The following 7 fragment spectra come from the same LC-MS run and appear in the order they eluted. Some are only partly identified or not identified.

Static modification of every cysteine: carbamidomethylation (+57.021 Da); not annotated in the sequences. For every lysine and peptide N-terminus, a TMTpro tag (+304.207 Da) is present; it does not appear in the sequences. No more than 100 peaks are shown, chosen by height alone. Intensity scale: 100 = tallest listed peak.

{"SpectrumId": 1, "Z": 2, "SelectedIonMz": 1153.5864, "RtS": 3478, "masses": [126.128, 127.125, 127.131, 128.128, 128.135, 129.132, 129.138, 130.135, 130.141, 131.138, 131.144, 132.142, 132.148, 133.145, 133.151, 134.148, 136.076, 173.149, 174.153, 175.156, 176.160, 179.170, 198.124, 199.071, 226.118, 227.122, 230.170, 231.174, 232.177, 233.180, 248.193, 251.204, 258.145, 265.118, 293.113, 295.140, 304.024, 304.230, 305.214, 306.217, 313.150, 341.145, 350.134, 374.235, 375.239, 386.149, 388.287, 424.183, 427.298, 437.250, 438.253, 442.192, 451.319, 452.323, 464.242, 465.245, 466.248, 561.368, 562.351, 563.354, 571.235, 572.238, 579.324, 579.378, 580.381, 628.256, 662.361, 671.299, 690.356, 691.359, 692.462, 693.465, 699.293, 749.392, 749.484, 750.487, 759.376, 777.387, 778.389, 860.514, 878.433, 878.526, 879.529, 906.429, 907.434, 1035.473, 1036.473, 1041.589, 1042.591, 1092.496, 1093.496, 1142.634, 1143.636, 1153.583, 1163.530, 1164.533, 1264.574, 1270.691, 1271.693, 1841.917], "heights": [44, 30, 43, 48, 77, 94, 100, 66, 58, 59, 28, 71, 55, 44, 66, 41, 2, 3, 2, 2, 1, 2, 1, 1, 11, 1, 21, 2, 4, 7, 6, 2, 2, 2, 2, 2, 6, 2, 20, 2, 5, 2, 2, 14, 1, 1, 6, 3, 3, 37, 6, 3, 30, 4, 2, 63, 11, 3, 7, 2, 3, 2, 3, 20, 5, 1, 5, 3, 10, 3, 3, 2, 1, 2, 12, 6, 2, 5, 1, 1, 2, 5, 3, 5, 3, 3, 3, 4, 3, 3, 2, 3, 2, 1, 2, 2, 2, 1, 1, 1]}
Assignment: CPQSEEGATYEGIQK isolated at M+1
Match confidence: high, 99%
Modifications: only the fixed ones; Calculated mass: 2304.1553 Da; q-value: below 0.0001
Peak identities:
451.32 y1
579.38 y2
692.46 y3
749.48 y4
878.53 y5
1041.59 y6
1142.63 y7
1270.69 y9
465.25 b1
690.36 b3
777.39 b4
906.43 b5
1035.47 b6
1092.50 b7
1163.53 b8
1264.57 b9
561.37 y2-H2O
562.35 y2-NH3
860.51 y5-H2O
759.38 b4-H2O
437.25 a1
662.36 a3
749.39 a4
878.43 a5
198.12 PQ-CO internal
226.12 PQ internal
265.12 TY internal
293.11 YE internal
295.14 PQS-H2O internal
313.15 PQS internal
350.13 YEG internal
442.19 PQSE internal
571.24 PQSEE internal
628.26 PQSEEG internal
136.08 Y immonium
305.21 intact tag
126.13 tag reporter
127.13 tag reporter
127.13 tag reporter
128.13 tag reporter
128.14 tag reporter
129.13 tag reporter
129.14 tag reporter
130.14 tag reporter
130.14 tag reporter
131.14 tag reporter
131.14 tag reporter
132.14 tag reporter
132.15 tag reporter
133.15 tag reporter
133.15 tag reporter
134.15 tag reporter
227.12 PQ internal iso1
306.22 intact tag iso1
438.25 a1 iso1
452.32 y1 iso1
466.25 b1 iso1
563.35 y2-NH3 iso1
572.24 PQSEE internal iso1
580.38 y2 iso1
691.36 b3 iso1
693.47 y3 iso1
750.49 y4 iso1
778.39 b4 iso1
879.53 y5 iso1
907.43 b5 iso1
1036.47 b6 iso1
1042.59 y6 iso1
1093.50 b7 iso1
1143.64 y7 iso1
1164.53 b8 iso1
1271.69 y9 iso1

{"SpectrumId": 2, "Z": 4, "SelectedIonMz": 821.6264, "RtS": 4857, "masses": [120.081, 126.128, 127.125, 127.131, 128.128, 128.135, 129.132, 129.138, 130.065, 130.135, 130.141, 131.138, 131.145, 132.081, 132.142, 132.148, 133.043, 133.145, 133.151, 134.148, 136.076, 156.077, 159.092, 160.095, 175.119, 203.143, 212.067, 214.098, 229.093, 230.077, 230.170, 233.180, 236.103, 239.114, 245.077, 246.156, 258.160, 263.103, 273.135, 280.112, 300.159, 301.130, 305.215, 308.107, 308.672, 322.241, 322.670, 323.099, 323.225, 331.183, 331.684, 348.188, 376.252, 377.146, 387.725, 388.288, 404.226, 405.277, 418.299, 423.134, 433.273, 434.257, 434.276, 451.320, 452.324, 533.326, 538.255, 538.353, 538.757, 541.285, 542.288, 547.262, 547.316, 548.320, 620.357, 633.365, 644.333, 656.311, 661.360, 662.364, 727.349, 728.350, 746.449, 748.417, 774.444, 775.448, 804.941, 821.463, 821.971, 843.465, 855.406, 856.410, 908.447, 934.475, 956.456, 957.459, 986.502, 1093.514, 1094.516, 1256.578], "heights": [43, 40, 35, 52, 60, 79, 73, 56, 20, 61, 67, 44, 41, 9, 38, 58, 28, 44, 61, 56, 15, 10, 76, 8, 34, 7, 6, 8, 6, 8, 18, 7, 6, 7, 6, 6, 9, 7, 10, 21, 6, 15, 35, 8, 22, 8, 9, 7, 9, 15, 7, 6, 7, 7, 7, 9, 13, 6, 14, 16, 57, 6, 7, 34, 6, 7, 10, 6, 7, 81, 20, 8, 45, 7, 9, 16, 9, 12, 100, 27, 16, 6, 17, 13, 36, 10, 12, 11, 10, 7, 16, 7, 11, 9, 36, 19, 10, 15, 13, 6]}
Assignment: QNNICFDNWWVDEYHTQADHSAAR isolated at M+2
Match confidence: high, 98%
Modifications: only the fixed ones; Calculated mass: 3280.4705 Da; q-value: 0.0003
Peak identities:
175.12 y1
246.16 y2
404.23 y4
541.29 y5
656.31 y6
727.35 y7
855.41 y8
956.46 y9
1093.51 y10
547.26 y10²⁺
1256.58 y11
433.27 b1
547.32 b2
661.36 b3
774.44 b4
934.48 b5
538.26 y10-H2O²⁺
644.33 b3-NH3
405.28 a1
633.37 a3
746.45 a4
229.09 NN internal
230.08 DN internal
239.11 HT internal
245.08 DE internal
263.10 FD internal
273.14 NW-CO internal
280.11 CF-CO internal
301.13 NW internal
308.11 CF internal
377.15 FDN internal
423.13 CFD internal
120.08 F immonium
133.04 C(cam) immonium
136.08 Y immonium
159.09 W immonium
305.22 intact tag
126.13 tag reporter
127.13 tag reporter
127.13 tag reporter
128.13 tag reporter
128.14 tag reporter
129.13 tag reporter
129.14 tag reporter
130.14 tag reporter
130.14 tag reporter
131.14 tag reporter
131.15 tag reporter
132.14 tag reporter
132.15 tag reporter
133.15 tag reporter
133.15 tag reporter
134.15 tag reporter
160.10 W immonium iso1
434.28 b1 iso1
538.76 y10-H2O²⁺ iso1
542.29 y5 iso1
548.32 b2 iso1
662.36 b3 iso1
728.35 y7 iso1
775.45 b4 iso1
856.41 y8 iso1
957.46 y9 iso1
1094.52 y10 iso1

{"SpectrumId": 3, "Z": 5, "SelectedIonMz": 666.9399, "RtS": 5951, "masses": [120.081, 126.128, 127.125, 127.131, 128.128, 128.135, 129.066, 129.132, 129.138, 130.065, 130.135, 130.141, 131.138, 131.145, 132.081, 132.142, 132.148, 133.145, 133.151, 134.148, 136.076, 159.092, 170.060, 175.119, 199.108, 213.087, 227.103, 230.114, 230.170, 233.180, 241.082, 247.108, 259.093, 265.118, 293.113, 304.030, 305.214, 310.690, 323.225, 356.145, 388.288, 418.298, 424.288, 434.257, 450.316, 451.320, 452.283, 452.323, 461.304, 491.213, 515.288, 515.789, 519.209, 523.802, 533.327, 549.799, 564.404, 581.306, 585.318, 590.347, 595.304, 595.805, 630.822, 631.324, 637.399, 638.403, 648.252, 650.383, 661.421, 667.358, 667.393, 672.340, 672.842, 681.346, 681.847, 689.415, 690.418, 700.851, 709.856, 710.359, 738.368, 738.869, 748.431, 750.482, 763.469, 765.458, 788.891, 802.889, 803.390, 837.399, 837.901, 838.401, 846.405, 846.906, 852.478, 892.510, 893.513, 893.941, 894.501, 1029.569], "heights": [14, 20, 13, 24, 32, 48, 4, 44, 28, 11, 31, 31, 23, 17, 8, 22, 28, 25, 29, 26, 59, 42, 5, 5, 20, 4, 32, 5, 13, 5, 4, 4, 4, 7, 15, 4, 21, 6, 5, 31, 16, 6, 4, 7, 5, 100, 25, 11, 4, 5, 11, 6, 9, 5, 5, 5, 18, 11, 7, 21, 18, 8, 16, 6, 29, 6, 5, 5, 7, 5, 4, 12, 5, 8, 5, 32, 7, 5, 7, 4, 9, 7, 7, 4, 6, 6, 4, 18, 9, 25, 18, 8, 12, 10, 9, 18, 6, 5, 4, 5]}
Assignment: FPTLEHCATGGESLLPEEYEQWK isolated at M+1
Match confidence: high, 99%
Modifications: only the fixed ones; Calculated mass: 3328.6571 Da; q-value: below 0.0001; Protein: medium-chain acyl-CoA ligase (Acsm1, A0A0G2K125)
Peak identities:
451.32 y1
637.40 y2
765.46 y3
894.50 y4
452.28 b1
650.38 b3
763.47 b4
892.51 b5
1029.57 b6
515.29 b6²⁺
595.30 b7²⁺
630.82 b8²⁺
681.35 b9²⁺
709.86 b10²⁺
738.37 b11²⁺
802.89 b12²⁺
846.41 b13²⁺
310.69 y2-NH3²⁺
748.43 y3-NH3
672.34 b9-H2O²⁺
700.85 b10-H2O²⁺
837.40 b13-H2O²⁺
893.94 b14-H2O²⁺
424.29 a1
199.11 PT internal
227.10 PE internal
230.11 ATG internal
241.08 EE-H2O internal
259.09 EE internal
265.12 EY-CO internal
293.11 EY internal
356.15 PEE internal
519.21 PEEY internal
648.25 PEEYE internal
120.08 F immonium
136.08 Y immonium
159.09 W immonium
305.21 intact tag
126.13 tag reporter
127.13 tag reporter
127.13 tag reporter
128.13 tag reporter
128.14 tag reporter
129.13 tag reporter
129.14 tag reporter
130.14 tag reporter
130.14 tag reporter
131.14 tag reporter
131.15 tag reporter
132.14 tag reporter
132.15 tag reporter
133.15 tag reporter
133.15 tag reporter
134.15 tag reporter
452.32 y1 iso1
515.79 b6²⁺ iso1
595.81 b7²⁺ iso1
631.32 b8²⁺ iso1
638.40 y2 iso1
672.84 b9-H2O²⁺ iso1
681.85 b9²⁺ iso1
710.36 b10²⁺ iso1
738.87 b11²⁺ iso1
803.39 b12²⁺ iso1
837.90 b13-H2O²⁺ iso1
838.40 b13-H2O²⁺ iso2
846.91 b13²⁺ iso1
893.51 b5 iso1

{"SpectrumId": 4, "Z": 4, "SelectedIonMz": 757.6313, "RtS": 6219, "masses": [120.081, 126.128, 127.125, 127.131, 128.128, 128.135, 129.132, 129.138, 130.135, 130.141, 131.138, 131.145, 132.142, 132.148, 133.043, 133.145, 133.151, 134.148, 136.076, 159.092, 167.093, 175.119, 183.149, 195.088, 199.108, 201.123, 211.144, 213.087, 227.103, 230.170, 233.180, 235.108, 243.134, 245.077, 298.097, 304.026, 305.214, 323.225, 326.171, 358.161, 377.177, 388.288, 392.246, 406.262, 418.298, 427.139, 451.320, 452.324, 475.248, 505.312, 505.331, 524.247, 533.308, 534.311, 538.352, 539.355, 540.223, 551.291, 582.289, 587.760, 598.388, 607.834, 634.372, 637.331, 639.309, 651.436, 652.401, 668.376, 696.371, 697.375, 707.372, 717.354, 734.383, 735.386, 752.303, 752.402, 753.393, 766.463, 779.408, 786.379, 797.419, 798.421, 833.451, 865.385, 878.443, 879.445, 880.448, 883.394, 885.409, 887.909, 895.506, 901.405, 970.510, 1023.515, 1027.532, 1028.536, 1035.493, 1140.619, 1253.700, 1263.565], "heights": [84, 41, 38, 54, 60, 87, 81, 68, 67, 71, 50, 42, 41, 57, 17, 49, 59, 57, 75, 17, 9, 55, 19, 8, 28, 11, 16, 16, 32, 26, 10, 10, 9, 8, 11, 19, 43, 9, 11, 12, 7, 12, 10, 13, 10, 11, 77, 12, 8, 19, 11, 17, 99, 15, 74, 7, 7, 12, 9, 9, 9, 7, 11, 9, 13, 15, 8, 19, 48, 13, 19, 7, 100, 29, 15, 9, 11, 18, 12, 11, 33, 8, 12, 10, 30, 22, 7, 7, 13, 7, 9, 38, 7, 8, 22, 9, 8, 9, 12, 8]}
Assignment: PMYTPEPDICHELLGHVPLFSDR
Match confidence: high, 99%
Modifications: only the fixed ones; Calculated mass: 3026.4955 Da; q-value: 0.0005; Protein: Phenylalanine-4-hydroxylase (Pah, P04176)
Peak identities:
175.12 y1
377.18 y3
524.25 y4
637.33 y5
734.38 y6
833.45 y7
970.51 y8
1027.53 y9
1140.62 y10
1253.70 y11
533.31 b2
696.37 b3
797.42 b4
1023.52 b6
887.91 b12²⁺
717.35 y6-NH3
779.41 b4-H2O
505.31 a2
668.38 a3
167.09 GH-CO internal
183.15 PL-CO internal
195.09 GH internal
199.11 TP internal
211.14 PL internal
213.09 PD internal
227.10 PE internal
235.11 FS internal
243.13 EL internal
298.10 CH internal
326.17 PDI internal
427.14 CHE internal
540.22 ICHE internal
752.30 PDICHE internal
120.08 F immonium
133.04 C(cam) immonium
136.08 Y immonium
305.21 intact tag
126.13 tag reporter
127.13 tag reporter
127.13 tag reporter
128.13 tag reporter
128.14 tag reporter
129.13 tag reporter
129.14 tag reporter
130.14 tag reporter
130.14 tag reporter
131.14 tag reporter
131.15 tag reporter
132.14 tag reporter
132.15 tag reporter
133.15 tag reporter
133.15 tag reporter
134.15 tag reporter
534.31 b2 iso1
697.38 b3 iso1
735.39 y6 iso1
798.42 b4 iso1
1028.54 y9 iso1

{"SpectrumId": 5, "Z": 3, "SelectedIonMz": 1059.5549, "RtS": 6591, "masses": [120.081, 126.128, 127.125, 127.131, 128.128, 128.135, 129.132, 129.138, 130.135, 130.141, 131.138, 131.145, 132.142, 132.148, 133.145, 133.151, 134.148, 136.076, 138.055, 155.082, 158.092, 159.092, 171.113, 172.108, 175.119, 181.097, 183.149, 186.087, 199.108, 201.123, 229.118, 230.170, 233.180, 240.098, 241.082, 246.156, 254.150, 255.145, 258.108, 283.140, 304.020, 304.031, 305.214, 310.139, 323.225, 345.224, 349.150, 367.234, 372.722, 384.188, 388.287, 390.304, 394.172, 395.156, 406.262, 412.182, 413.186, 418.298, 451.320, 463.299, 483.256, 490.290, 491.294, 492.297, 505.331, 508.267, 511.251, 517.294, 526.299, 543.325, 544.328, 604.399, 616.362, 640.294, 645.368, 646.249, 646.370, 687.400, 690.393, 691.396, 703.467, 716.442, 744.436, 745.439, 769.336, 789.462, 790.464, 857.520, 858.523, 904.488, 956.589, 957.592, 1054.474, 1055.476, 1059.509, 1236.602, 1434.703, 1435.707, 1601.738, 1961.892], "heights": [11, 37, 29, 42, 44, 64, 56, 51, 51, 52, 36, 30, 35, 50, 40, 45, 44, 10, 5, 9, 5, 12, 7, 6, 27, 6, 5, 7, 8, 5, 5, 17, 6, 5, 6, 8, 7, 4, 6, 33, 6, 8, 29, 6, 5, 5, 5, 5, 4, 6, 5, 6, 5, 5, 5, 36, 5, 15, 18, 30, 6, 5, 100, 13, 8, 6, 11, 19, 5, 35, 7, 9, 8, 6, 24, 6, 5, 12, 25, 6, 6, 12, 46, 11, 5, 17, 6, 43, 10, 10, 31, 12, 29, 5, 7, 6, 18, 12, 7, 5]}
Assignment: WPGVIVP(ox)GQEVEEPTSNMDVFPTVAR isolated at M+2
Match confidence: fairly high, 90%
Modifications: oxidation on P7; Calculated mass: 3173.6028 Da; Protein: Steryl-sulfatase (Sts, P15589)
Peak identities:
175.12 y1
246.16 y2
345.22 y3
543.33 y5
690.39 y6
789.46 y7
904.49 y8
1236.60 y11
1434.70 y13
491.29 b1
645.37 b3
744.44 b4
857.52 b5
956.59 b6
158.09 y1-NH3
526.30 y5-NH3
463.30 a1
716.44 a4
155.08 PG internal
171.11 VA internal
181.10 PT-H2O internal
186.09 GQ internal
199.11 PT internal
201.12 TV internal
229.12 EV internal
240.10 QE-H2O internal
254.15 PGV internal
258.11 QE internal
367.23 PGVI internal
646.25 PTSNMD internal
120.08 F immonium
159.09 W immonium
305.21 intact tag
126.13 tag reporter
127.13 tag reporter
127.13 tag reporter
128.13 tag reporter
128.14 tag reporter
129.13 tag reporter
129.14 tag reporter
130.14 tag reporter
130.14 tag reporter
131.14 tag reporter
131.15 tag reporter
132.14 tag reporter
132.15 tag reporter
133.15 tag reporter
133.15 tag reporter
134.15 tag reporter
492.30 b1 iso1
544.33 y5 iso1
646.37 b3 iso1
691.40 y6 iso1
745.44 b4 iso1
790.46 y7 iso1
858.52 b5 iso1
957.59 b6 iso1
1435.71 y13 iso1

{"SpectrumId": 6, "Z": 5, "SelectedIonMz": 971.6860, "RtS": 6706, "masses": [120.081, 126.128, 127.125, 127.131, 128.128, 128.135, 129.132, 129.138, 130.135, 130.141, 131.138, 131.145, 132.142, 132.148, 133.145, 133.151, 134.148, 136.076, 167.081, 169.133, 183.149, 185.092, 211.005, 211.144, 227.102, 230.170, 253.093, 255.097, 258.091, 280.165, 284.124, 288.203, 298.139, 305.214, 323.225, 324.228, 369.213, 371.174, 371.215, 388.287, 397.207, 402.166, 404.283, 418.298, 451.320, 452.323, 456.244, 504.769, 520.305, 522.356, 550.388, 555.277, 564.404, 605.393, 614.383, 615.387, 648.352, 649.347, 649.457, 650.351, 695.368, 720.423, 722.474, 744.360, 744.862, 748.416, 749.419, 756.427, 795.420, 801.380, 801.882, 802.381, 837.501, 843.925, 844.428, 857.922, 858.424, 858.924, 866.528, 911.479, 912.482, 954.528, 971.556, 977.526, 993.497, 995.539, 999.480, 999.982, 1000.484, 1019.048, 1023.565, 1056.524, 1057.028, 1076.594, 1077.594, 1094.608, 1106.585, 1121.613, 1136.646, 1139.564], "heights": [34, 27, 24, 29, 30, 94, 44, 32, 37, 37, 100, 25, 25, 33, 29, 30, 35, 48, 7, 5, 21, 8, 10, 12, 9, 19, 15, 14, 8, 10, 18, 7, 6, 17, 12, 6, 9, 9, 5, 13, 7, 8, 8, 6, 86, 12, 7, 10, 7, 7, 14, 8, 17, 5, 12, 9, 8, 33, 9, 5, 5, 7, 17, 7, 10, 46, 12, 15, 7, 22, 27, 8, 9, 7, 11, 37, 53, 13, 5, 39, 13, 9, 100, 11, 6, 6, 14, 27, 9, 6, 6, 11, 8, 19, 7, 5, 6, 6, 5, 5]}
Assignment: NTEVYPILSSALHDPQYFDHPDTFNPEHFLDADGTLK isolated at M+2
Match confidence: medium, 70%
Runners-up: NTEVYPILSSALHDPQYFDHPDTFN(deam)PEHFLDADGTLK isolated at M+1 (very low, 10%); NTEVYPILSSALHDPQ(deam)YFDHPDTFNPEHFLDADGTLK isolated at M+1 (very low, 10%)
The extra dalton could be deamidation or an isotope peak.
Peak identities under the best match:
451.32 y1
564.40 y2
722.47 y4
837.50 y5
1023.57 y7
1136.65 y8
520.31 b2
649.35 b3
748.42 b4
911.48 b5
1121.61 b7
720.42 a4
324.23 PIL internal
120.08 F immonium
136.08 Y immonium
305.21 intact tag
126.13 tag reporter
127.13 tag reporter
127.13 tag reporter
128.13 tag reporter
128.14 tag reporter
129.13 tag reporter
129.14 tag reporter
130.14 tag reporter
130.14 tag reporter
131.14 tag reporter
131.15 tag reporter
132.14 tag reporter
132.15 tag reporter
133.15 tag reporter
133.15 tag reporter
134.15 tag reporter
452.32 y1 iso1
650.35 b3 iso1
749.42 b4 iso1
912.48 b5 iso1

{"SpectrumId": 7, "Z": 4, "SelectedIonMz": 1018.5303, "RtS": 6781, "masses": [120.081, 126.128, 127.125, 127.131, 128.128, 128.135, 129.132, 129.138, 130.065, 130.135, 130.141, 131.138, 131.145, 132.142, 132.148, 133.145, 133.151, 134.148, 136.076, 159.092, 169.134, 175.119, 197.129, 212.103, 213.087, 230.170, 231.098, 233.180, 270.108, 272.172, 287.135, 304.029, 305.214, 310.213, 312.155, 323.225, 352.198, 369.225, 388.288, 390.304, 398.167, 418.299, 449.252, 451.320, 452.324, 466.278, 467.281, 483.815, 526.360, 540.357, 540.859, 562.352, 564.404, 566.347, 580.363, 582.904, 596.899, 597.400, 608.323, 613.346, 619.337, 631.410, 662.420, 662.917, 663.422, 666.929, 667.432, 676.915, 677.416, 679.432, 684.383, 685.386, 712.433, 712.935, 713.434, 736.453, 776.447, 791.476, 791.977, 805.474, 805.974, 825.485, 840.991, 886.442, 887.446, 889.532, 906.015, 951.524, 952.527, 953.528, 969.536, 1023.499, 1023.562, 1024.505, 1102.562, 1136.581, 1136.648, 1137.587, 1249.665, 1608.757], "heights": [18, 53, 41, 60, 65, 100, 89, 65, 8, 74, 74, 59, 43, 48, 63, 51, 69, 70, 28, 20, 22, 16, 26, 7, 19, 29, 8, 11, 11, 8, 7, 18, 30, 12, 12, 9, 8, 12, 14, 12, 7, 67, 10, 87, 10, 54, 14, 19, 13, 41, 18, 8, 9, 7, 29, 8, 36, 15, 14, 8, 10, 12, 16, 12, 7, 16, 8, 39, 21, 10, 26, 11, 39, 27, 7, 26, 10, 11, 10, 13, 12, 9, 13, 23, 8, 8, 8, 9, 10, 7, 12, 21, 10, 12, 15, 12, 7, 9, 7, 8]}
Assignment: KGATLICAWAEEGADALGPDGQLLHSDAFPPPR isolated at M+2
Match confidence: fairly high, 90%
Runners-up: KGATLICAWAEEGADALGPDGQ(deam)LLHSDAFPPPR isolated at M+1 (very low, 5%)
The extra dalton could be deamidation or an isotope peak.
Modifications: only the fixed ones; Calculated mass: 4068.1024 Da; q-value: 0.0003
Peak identities under the best match:
175.12 y1
272.17 y2
369.23 y3
466.28 y4
613.35 y5
684.38 y6
886.44 y8
1023.50 y9
1136.58 y10
1249.67 y11
483.82 b4²⁺
540.36 b5²⁺
596.90 b6²⁺
676.92 b7²⁺
712.43 b8²⁺
805.47 b9²⁺
840.99 b10²⁺
352.20 y3-NH3
449.25 y4-NH3
270.11 GPD internal
398.17 PDGQ internal
120.08 F immonium
159.09 W immonium
305.21 intact tag
126.13 tag reporter
127.13 tag reporter
127.13 tag reporter
128.13 tag reporter
128.14 tag reporter
129.13 tag reporter
129.14 tag reporter
130.14 tag reporter
130.14 tag reporter
131.14 tag reporter
131.15 tag reporter
132.14 tag reporter
132.15 tag reporter
133.15 tag reporter
133.15 tag reporter
134.15 tag reporter
467.28 y4 iso1
540.86 b5²⁺ iso1
597.40 b6²⁺ iso1
677.42 b7²⁺ iso1
685.39 y6 iso1
712.94 b8²⁺ iso1
713.43 b8²⁺ iso2
805.97 b9²⁺ iso1
887.45 y8 iso1
1024.51 y9 iso1
1137.59 y10 iso1

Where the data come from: Sample organism: Rattus norvegicus. Sample details: strain: Wistar (RjHan:WI), male; material: liver; fraction: 2. Proteolysis: trypsin. Note that the data were acquired on Q Exactive HF with HCD fragmentation.